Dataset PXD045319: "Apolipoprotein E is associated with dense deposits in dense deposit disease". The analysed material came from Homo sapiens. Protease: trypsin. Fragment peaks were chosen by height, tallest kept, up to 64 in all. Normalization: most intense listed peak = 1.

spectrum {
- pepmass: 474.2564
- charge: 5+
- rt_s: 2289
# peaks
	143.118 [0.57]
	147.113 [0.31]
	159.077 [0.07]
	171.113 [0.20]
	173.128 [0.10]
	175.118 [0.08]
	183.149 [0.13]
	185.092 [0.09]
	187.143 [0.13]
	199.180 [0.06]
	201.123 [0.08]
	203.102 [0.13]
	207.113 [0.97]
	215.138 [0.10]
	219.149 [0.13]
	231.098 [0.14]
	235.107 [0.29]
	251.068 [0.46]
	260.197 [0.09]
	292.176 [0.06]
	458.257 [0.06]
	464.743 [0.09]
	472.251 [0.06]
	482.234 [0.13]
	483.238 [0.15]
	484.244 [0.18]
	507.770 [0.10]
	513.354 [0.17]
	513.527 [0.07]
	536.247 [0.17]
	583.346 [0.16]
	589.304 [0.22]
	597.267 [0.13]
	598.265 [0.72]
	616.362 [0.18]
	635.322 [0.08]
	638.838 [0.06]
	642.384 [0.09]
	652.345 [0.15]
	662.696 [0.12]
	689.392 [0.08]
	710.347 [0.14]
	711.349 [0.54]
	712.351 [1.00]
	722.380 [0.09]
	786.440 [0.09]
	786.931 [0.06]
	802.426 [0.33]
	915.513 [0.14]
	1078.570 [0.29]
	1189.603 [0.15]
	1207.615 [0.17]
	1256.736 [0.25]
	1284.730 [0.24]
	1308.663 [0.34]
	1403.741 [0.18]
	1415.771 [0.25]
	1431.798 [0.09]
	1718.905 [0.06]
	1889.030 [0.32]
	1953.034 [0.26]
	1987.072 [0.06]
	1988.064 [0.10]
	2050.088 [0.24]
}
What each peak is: 147.113 = y1 +K; 536.247 = y5; 635.322 = y6 +V; 1953.034 = y18; 2050.088 = y19 +P; 171.113 = b2 +AV; 1889.030 = b18; 472.251 = y5-CH4SO; 712.351 = y13-NH3^2+; 143.118 = a2
Hits:
* AVFPSIVGRPRHQGVMVGM(ox)GQK (confidence 0.90)
PTMs: oxidation on M19; Molecular formula: C103H171N33O27S2; Theoretical neutral mass: 2366.2464 Da; Explained intensity: 25%; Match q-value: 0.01; Stretches of unproven order: A1-V2, S5-M16, M19-Q21